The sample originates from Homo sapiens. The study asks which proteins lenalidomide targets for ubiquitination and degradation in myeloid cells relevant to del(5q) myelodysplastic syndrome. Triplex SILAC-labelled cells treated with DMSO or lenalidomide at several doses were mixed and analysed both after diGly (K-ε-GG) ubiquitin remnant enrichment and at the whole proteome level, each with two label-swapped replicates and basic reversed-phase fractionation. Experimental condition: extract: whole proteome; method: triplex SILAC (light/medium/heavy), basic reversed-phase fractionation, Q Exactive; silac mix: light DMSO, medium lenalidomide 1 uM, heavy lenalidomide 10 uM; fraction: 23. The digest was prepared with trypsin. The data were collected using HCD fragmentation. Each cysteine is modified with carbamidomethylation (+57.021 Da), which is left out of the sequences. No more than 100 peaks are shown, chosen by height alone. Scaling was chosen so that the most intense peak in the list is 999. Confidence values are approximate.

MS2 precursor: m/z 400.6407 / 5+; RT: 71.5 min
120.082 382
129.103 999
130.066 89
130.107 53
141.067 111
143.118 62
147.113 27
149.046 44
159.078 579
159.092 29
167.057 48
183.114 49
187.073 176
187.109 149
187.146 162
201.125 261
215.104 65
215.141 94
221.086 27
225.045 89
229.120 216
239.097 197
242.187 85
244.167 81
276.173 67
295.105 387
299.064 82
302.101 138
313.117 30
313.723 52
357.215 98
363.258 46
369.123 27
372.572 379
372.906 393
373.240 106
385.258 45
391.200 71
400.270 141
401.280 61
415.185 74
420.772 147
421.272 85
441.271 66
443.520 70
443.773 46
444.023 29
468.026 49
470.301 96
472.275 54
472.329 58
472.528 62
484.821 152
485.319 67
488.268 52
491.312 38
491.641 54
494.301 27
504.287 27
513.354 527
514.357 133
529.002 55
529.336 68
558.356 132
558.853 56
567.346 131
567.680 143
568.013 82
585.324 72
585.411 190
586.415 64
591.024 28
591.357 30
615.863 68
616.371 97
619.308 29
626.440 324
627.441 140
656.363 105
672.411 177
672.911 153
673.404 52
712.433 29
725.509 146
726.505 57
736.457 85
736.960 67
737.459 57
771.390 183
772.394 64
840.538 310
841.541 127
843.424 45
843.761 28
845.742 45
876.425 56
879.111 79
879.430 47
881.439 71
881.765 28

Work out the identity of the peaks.
- imm. F, 120.08
- y1-18, 129.10
- y1-18+i, 130.11
- y1, 147.11
- a2, 201.13
- b2, 229.12
- y2, 244.17
- int(DAD), 302.10
- y5^2, 313.72
- int(DLK), 357.22
- y6^2, 363.26
- y9^3, 372.57
- y9^3+i, 372.91
- y9^3+2i, 373.24
- int(DFK), 391.20
- b4, 415.19
- y7^2, 420.77
- y7^2+i, 421.27
- int(DVLL), 441.27
- int(DLKL), 470.30
- y8^2, 484.82
- y8^2+i, 485.32
- y12^3, 491.31
- int(KLDF), 504.29
- y4, 513.35
- y4+i, 514.36
- y13^3, 529.00
- y13^3+i, 529.34
- y9^2, 558.36
- y9^2+i, 558.85
- y14^3, 567.35
- y14^3+i, 567.68
- y14^3+2i, 568.01
- y15^3, 591.02
- y15^3+i, 591.36
- y10^2, 615.86
- y5, 626.44
- y5+i, 627.44
- b6, 656.36
- y11^2, 672.41
- y11^2+i, 672.91
- y6, 725.51
- y12^2, 736.46
- y12^2+i, 736.96
- y12^2+2i, 737.46
- y7, 840.54
- y7+i, 841.54

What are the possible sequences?
1. IDADLKLDFKDVLLRPK | confident, 99%

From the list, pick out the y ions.
y1, y2, y4, y5, y6, y7, y8, y9, y10, y11, y12, y13, y14 and y15.

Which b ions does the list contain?
b2, b4 and b6.

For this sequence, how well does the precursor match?
Theoretical m/z 400.6375; mass error +7.9 ppm.